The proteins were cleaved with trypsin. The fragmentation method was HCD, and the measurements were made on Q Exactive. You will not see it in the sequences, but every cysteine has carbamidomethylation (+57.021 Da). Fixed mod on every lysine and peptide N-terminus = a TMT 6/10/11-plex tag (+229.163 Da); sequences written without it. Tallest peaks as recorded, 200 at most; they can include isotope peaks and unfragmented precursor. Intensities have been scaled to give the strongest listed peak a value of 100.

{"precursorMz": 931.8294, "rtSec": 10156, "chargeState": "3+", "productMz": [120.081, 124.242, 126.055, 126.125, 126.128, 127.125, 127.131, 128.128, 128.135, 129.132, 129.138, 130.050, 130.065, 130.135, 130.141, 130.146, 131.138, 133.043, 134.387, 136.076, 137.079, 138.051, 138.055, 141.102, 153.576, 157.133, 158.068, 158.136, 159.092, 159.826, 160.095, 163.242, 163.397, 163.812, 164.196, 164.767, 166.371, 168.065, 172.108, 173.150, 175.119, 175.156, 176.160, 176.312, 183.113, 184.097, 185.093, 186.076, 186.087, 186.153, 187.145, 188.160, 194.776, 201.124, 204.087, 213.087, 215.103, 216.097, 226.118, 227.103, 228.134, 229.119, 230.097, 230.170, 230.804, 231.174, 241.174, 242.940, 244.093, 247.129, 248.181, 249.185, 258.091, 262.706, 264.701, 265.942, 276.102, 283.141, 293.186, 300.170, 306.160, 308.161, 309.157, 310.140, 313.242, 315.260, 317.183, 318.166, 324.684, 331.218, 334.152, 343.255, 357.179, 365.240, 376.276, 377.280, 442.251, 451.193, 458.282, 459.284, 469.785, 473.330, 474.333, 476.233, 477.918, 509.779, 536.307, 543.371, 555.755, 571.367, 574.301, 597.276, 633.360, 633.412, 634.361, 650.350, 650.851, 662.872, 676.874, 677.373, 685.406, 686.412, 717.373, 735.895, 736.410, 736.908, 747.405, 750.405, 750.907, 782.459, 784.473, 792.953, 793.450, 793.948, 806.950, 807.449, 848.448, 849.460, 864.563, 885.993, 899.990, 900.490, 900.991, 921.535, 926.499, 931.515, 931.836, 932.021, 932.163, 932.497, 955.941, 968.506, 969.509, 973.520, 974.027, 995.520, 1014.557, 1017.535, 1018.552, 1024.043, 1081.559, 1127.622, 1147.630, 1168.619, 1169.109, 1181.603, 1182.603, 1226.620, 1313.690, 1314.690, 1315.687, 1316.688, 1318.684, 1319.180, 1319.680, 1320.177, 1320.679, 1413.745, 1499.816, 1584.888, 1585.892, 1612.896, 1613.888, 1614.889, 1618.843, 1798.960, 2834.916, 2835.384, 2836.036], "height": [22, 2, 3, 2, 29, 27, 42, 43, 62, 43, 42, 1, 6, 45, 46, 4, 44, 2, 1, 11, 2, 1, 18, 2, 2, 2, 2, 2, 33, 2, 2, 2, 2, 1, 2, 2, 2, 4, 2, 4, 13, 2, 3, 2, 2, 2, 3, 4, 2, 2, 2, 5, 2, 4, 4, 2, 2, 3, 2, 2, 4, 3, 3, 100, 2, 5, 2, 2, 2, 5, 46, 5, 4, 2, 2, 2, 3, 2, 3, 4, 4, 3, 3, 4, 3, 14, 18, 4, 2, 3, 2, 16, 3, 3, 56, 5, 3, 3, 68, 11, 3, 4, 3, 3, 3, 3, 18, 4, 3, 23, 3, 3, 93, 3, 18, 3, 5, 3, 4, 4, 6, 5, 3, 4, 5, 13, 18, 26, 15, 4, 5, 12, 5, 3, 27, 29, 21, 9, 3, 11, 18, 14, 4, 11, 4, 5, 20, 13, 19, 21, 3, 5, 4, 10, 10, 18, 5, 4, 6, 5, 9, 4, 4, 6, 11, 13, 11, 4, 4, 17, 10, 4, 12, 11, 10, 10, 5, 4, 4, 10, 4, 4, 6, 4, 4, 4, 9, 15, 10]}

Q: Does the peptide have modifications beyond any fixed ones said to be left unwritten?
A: None.

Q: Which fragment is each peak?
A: 120.081 imm. F, 126.125 reporter, 126.128 reporter, 127.125 reporter, 127.131 reporter, 128.128 reporter, 128.135 reporter, 129.132 reporter, 129.138 reporter, 130.135 reporter, 130.141 reporter, 130.146 reporter, 131.138 reporter, 133.043 imm. C(cam), 159.092 imm. W, 160.095 imm. W iso1, 201.124 internal-DL-CO, 216.097 internal-TN, 227.103 internal-PE, 229.119 internal-DL, 230.097 internal-PC-CO, 230.170 whole tag, 231.174 whole tag iso1, 258.091 internal-PC, 300.170 internal-LW, 315.260 a1, 317.183 y3^2, 343.255 b1, 376.276 y1, 377.280 y1 iso1, 458.282 b2, 459.284 b2 iso1, 469.785 b6^2, 536.307 y2, 543.371 a3, 571.367 b3, 633.360 y3, 634.361 y3 iso1, 676.874 b10^2, 677.373 b10^2 iso1, 747.405 y4, 750.405 b11^2, 750.907 b11^2 iso1, 782.459 b5, 806.950 b12^2, 807.449 b12^2 iso1, 848.448 y5, 899.990 b13^2, 900.490 b13^2 iso1, 900.991 b13^2 iso2, 921.535 b6-NH3, 931.836 prec^3, 932.163 prec^3 iso1, 932.497 prec^3 iso2, 973.520 b14^2, 974.027 b14^2 iso1, 995.520 y6, 1024.043 b15^2, 1147.630 b8-NH3, 1168.619 y17^2, 1181.603 y7, 1182.603 y7 iso1, 1499.816 b11, 1584.888 a12, 1585.892 a12 iso1, 1612.896 b12, 1613.888 b12 iso1, 1614.889 b12 iso2, 1798.960 b13

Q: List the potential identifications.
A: LDLPNRPETSFLWFTNPCK
Match probability: 99%